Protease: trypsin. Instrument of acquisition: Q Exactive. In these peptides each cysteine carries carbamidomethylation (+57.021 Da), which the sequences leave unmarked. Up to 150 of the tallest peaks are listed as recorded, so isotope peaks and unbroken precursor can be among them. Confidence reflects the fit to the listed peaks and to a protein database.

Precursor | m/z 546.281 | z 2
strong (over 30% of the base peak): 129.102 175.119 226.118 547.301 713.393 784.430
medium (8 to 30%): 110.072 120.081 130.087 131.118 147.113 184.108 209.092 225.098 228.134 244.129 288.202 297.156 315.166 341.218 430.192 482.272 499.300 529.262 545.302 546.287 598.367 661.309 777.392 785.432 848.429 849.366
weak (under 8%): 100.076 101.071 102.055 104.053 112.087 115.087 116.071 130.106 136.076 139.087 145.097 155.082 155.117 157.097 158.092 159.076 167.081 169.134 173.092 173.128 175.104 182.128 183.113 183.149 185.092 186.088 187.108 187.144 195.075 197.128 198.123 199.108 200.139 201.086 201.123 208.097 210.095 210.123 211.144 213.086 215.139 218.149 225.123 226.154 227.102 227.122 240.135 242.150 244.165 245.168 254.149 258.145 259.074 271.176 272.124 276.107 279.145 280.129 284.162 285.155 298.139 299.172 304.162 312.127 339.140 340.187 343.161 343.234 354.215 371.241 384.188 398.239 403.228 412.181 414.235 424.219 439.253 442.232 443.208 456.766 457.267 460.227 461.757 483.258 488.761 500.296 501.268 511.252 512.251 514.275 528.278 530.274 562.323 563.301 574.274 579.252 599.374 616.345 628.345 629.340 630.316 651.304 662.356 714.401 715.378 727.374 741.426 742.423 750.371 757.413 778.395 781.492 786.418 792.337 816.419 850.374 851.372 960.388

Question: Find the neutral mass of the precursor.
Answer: The calculation (m/z − 1.00728) × 2 returns 1090.547 Da.

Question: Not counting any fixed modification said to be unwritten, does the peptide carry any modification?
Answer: Yes, it carries oxidation on M7.

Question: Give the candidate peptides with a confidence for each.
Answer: DKADVQM[Oxidation]LR, probability 99%

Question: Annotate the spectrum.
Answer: y1 at 175.12, y2 at 288.20, y4 at 563.30, y6 at 777.39, y7 at 848.43, y8++ at 488.76, b2 at 244.13, b3 at 315.17, b4 at 430.19, b5 at 529.26, y1-NH3 at 158.09, y2-NH3 at 271.18, y3-CH4SO at 371.24, y4-CH4SO at 499.30, y5-CH4SO at 598.37, y6-CH4SO at 713.39, y7-CH4SO at 784.43, y8-CH4SO++ at 456.77, b2-H2O at 226.12, b2-NH3 at 227.10, b3-H2O at 297.16, b3-NH3 at 298.14, b4-H2O at 412.18, b5-H2O at 511.25, a5 at 501.27, internal-DVQ at 343.16, internal-KADV at 414.24, immonium Q at 101.07, immonium M at 104.05, immonium R-NH3 at 112.09, b2-H2O isotope at 227.12, y8-CH4SO++ isotope at 457.27, y5-CH4SO isotope at 599.37, y6-CH4SO isotope at 714.40, y6 isotope at 778.40, y7-CH4SO isotope at 785.43

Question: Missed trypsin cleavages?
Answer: Cleavage did not occur after K2; the total is 1.

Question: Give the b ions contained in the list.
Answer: b2, b3, b4 and b5.

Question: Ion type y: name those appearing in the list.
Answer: y1, y2, y4, y6, y7 and y8.